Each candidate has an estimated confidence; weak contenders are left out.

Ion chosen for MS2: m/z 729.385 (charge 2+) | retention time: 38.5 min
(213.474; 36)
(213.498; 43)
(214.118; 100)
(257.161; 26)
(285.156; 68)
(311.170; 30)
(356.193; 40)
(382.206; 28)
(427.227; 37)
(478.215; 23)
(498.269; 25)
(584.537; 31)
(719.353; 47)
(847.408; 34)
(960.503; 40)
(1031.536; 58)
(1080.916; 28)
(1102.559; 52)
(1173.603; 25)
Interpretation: AAAAAAALQAK(+42.01)SDEK
Conf.: 99%
Chemical formula: C61H104N18O23
Theoretical neutral mass: 1456.7522 Da
Protein match: Large ribosomal subunit protein uL4 (RPL4, P36578)
Residues: 354-368
Taxon: Homo sapiens
Neutral mass: 1456.755 Da
Matched peaks: 478.215 y4, 719.353 y6, 847.408 y7, 960.503 y8, 1031.536 y9, 1102.559 y10, 1173.603 y11, 214.118 b3, 285.156 b4, 356.193 b5, 427.227 b6, 498.269 b7, 257.161 a4

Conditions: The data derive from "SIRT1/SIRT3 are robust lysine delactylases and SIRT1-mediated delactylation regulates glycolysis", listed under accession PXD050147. Sample: Homo sapiens. Sample details: strain: HepG2; material: cells; health: hepatoblastoma; genotype: wild type; extract: lysine acetylation peptide enrichment (pan anti-Kac). Cleavage enzyme: trypsin. Data were collected with HCD fragmentation on Q Exactive HF.